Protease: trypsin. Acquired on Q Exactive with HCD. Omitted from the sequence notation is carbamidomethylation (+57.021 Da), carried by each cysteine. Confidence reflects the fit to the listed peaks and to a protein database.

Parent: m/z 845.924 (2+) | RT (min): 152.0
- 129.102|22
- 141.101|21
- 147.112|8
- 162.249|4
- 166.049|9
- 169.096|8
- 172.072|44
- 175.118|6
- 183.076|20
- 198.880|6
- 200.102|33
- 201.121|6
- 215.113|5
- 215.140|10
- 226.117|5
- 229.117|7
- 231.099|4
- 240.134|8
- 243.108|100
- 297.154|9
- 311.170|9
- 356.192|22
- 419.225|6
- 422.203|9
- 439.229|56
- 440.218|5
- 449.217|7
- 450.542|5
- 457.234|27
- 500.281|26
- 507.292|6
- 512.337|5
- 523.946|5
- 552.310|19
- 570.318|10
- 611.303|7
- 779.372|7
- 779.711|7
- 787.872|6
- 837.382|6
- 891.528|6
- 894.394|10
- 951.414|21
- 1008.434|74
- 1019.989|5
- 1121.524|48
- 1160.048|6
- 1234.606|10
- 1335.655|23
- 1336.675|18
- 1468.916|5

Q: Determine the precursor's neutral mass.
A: 1689.833 Da, the result of (m/z minus 1.00728) times 2.

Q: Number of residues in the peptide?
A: 18 residues long.

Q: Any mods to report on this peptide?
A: None.

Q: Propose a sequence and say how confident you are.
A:
  NGAITIIGGGDTATCAAK, probability 99%

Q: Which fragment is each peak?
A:
| m/z | ion |
|---|---|
| 147.112 | y1 |
| 449.217 | y4 |
| 837.382 | y8 |
| 894.394 | y9 |
| 951.414 | y10 |
| 1008.434 | y11 |
| 1121.524 | y12 |
| 1234.606 | y13 |
| 1335.655 | y14 |
| 172.072 | b2 |
| 243.108 | b3 |
| 356.192 | b4 |
| 457.234 | b5 |
| 570.318 | b6 |
| 129.102 | y1-H2O |
| 201.121 | y2-NH3 |
| 439.229 | b5-H2O |
| 440.218 | b5-NH3 |
| 552.310 | b6-H2O |
| 215.113 | a3 |
| 215.140 | int IT |

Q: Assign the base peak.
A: It is b3 at m/z 243.108: the first 3 residues (NGA), charge 1+.

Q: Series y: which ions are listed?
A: y1, y4, y8, y9, y10, y11, y12, y13 and y14.

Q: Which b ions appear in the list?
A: b2, b3, b4, b5 and b6.